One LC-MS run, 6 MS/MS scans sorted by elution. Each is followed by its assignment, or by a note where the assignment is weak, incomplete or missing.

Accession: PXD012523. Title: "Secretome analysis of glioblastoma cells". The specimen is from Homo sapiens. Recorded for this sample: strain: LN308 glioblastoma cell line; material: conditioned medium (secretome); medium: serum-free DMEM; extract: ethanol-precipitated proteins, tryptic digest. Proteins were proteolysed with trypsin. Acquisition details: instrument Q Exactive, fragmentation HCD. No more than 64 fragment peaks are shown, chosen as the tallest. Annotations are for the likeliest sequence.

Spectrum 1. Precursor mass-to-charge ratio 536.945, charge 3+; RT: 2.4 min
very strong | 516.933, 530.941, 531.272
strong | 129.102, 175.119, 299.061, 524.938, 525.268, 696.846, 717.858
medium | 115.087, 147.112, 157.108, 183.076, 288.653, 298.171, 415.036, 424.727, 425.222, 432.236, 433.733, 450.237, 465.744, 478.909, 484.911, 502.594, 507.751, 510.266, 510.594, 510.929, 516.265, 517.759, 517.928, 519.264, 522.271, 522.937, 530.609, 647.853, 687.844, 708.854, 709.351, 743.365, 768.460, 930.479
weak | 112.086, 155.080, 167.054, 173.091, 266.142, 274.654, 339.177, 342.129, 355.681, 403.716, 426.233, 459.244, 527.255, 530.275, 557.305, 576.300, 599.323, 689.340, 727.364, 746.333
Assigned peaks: no ion series assigned
Peptide: no peptide assigned
Precursor neutral mass: 1607.813 Da

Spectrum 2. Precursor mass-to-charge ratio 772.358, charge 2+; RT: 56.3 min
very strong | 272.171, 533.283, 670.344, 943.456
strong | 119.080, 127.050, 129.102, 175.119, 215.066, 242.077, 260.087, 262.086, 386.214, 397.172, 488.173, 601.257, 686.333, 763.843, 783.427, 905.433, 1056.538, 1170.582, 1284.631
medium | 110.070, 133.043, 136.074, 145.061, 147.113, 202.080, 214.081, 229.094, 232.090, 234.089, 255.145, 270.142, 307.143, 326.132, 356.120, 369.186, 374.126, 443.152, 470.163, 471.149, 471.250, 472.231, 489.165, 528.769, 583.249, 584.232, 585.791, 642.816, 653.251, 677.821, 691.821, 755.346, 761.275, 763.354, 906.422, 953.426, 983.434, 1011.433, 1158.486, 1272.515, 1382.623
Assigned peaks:
* 943.456 = y7
* 670.344 = y5
* 272.171 = y2
* 533.283 = y4
* 783.427 = y6
* 386.214 = y3
* 601.257 = b5
* 488.173 = b4
* 1056.538 = y8
* 763.843 = parent-NH3^2+
* 1170.582 = y9
* 175.119 = y1
* 260.087 = b2
* 686.333 = y11^2+
* 1284.631 = y10
* 242.077 = b2-H2O
* 145.061 = a1
* 232.090 = a2
* 471.149 = b4-NH3
* 255.145 = y2-NH3
* 110.070 = imm(H)
* 369.186 = y3-NH3
* 133.043 = imm(C(cam))
* 356.120 = b3-H2O
* 1011.433 = b8
* 642.816 = y10^2+
* 229.094 = internal NN
* 677.821 = y11-NH3^2+
* 472.231 = y7^2+
* 583.249 = b5-H2O
* 763.354 = parent-H2O^2+
* 584.232 = b5-NH3
* 470.163 = b4-H2O
* 528.769 = y8^2+
* 585.791 = y9^2+
* 374.126 = b3
* 202.080 = internal SN
* 983.434 = a8
Peptide: [+57.0215]-DSNNLC[+57.0215]LHFNPR
Probability correct: 0.80
Could also be: D[+57.0215]SNNLC[+57.0215]LHFNPR - 0.10
Protein: Galectin-1 (LGALS1, P09382) | Precursor neutral mass: 1542.701 Da

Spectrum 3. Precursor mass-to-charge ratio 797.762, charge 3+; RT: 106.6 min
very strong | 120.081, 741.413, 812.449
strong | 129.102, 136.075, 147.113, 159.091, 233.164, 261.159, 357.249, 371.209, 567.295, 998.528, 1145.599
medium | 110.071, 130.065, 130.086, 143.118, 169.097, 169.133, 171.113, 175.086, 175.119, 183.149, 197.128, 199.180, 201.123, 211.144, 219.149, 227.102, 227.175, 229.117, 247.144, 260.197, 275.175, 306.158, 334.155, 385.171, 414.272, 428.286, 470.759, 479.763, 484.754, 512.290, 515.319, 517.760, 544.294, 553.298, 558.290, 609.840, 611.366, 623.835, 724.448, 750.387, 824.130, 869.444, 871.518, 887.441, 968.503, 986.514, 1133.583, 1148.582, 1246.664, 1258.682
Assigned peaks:
* 741.413 = y7
* 120.081 = imm(F)
* 812.449 = y8
* 357.249 = y3
* 998.528 = y9
* 129.102 = y1-H2O
* 159.091 = imm(W)
* 1145.599 = y10
* 233.164 = internal FI-CO
* 567.295 = b9^2+
* 261.159 = internal FI
* 147.113 = y1
* 371.209 = y7^2+
* 334.155 = internal FW
* 515.319 = y5
* 986.514 = b8
* 1133.583 = b9
* 201.123 = internal DL-CO
* 558.290 = b9-H2O^2+
* 623.835 = b10^2+
* 130.086 = y1-NH3
* 428.286 = y4
* 227.102 = internal PE
* 306.158 = internal FW-CO
* 968.503 = b8-H2O
* 183.149 = internal PL-CO
* 385.171 = b3-NH3
* 887.441 = b7
* 1246.664 = b10
* 211.144 = internal PL
* 247.144 = internal VF
* 219.149 = internal VF-CO
* 229.117 = internal DL
* 169.097 = internal AP
* 1258.682 = y11
* 484.754 = b8-H2O^2+
* 260.197 = y2
Peptide: [+57.0215]-ESKKEDLVFIFWAPESAPLK
Probability correct: 0.35
Could also be: ESK[+57.0215]KEDLVFIFWAPESAPLK - 0.20; ESKK[+57.0215]EDLVFIFWAPESAPLK - 0.10; E[+57.0215]SKKEDLVFIFWAPESAPLK - 0.05
Precursor neutral mass: 2390.264 Da

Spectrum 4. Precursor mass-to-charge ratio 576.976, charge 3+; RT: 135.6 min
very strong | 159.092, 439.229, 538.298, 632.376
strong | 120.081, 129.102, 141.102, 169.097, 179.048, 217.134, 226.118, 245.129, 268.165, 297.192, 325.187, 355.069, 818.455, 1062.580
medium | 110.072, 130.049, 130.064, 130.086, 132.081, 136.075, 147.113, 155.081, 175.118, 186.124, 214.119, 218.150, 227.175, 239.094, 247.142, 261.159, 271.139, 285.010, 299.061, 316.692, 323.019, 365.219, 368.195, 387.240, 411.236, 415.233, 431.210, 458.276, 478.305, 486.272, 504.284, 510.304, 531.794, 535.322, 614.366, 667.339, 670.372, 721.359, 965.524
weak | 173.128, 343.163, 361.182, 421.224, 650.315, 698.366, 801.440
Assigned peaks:
* 632.376 = y6
* 159.092 = imm(W)
* 439.229 = b5
* 538.298 = b6
* 297.192 = a4
* 120.081 = imm(F)
* 325.187 = b4
* 226.118 = b3
* 217.134 = internal PF-CO
* 818.455 = y7
* 169.097 = b2
* 1062.580 = y9
* 245.129 = internal PF
* 129.102 = y1-H2O
* 268.165 = y5^2+
* 141.102 = a2
* 667.339 = b7
* 365.219 = y3
* 155.081 = internal PG
* 147.113 = y1
* 486.272 = internal PGLFA
* 271.139 = internal GVN
* 316.692 = y6^2+
* 431.210 = internal PFW
* 535.322 = y5
* 214.119 = internal VN
* 415.233 = internal PGLF
* 965.524 = y8
* 186.124 = internal VN-CO
* 218.150 = y2
* 130.086 = y1-NH3
* 531.794 = y9^2+
* 478.305 = y4
* 411.236 = a5
* 510.304 = a6
* 261.159 = internal LF
* 650.315 = b7-NH3
* 421.224 = b5-H2O
* 343.163 = internal NVE
* 698.366 = internal PFWPGL
Peptide: [+26.0157]-AAGVNVEPFWPGLFAK
Probability correct: 0.90
Monoisotopic mass: 1727.9035 Da | Protein: Large ribosomal subunit protein P1 (RPLP1, P05386) | Precursor neutral mass: 1727.906 Da

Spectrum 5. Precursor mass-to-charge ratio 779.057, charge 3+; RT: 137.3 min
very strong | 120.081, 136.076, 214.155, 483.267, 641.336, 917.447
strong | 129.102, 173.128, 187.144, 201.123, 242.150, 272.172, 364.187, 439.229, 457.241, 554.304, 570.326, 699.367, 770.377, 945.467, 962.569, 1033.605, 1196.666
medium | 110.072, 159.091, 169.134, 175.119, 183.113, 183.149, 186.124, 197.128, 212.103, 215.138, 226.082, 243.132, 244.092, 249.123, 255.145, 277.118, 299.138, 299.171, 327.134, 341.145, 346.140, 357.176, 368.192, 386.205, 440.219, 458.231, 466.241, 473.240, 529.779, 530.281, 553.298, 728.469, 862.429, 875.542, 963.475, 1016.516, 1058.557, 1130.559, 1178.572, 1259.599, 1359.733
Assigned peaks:
* 917.447 = y8
* 214.155 = a2
* 136.076 = imm(Y)
* 483.267 = y4
* 120.081 = imm(F)
* 641.336 = y6
* 770.377 = y7
* 242.150 = b2
* 699.367 = b7
* 554.304 = y5
* 439.229 = b5-H2O
* 945.467 = b9-H2O
* 457.241 = b5
* 570.326 = b6
* 272.172 = y2
* 187.144 = internal TI-CO
* 1130.559 = y10
* 175.119 = y1
* 1259.599 = y11
* 215.138 = internal TI
* 244.092 = internal EN
* 277.118 = internal FE
* 1016.516 = y9
* 226.082 = internal EN-H2O
* 862.429 = b8
* 1058.557 = b10-H2O
* 243.132 = internal IE
* 386.205 = b4
* 963.475 = b9
* 299.171 = b3
* 249.123 = internal FE-CO
* 255.145 = y2-NH3
* 212.103 = internal PN
* 466.241 = y4-NH3
* 197.128 = internal TI-H2O
* 357.176 = internal IEN
* 368.192 = b4-H2O
Peptide: [+57.0215]-ALGSAIEYTIENVFESAPNPR
Probability correct: 0.60
Precursor neutral mass: 2334.149 Da

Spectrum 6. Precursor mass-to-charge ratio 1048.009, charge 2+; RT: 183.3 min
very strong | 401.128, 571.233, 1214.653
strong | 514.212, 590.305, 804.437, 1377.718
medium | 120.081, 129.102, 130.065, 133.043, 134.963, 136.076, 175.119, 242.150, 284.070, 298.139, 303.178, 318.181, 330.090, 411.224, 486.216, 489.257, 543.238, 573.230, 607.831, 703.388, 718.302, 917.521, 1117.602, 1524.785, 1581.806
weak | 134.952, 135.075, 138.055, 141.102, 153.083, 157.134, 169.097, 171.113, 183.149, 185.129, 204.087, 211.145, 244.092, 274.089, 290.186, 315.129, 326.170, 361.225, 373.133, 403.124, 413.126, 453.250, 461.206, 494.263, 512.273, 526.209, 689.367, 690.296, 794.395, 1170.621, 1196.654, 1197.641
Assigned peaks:
* 1214.653 = y10
* 571.233 = b5
* 401.128 = b3
* 514.212 = b4
* 1377.718 = y11
* 590.305 = y4
* 804.437 = y6
* 330.090 = b2
* 136.076 = imm(Y)
* 1581.806 = y13
* 120.081 = imm(F)
* 486.216 = a4
* 489.257 = y3
* 718.302 = b6
* 917.521 = y7
* 543.238 = a5
* 298.139 = internal PAE
* 175.119 = y1
* 303.178 = y2
* 1524.785 = y12
* 242.150 = internal ALG
* 703.388 = y5
* 318.181 = internal LGF
* 607.831 = y10^2+
* 1117.602 = y9
* 411.224 = internal PAEI
* 689.367 = y11^2+
* 373.133 = a3
* 169.097 = internal PA
* 185.129 = internal AL
* 461.206 = internal YPAE
* 512.273 = internal PAEIT
* 157.134 = internal AL-CO
* 171.113 = internal LG
* 141.102 = internal PA-CO
Peptide: C[+39.9949]WALGFYPAEITLTWQR
Probability correct: 0.75
Precursor neutral mass: 2094.003 Da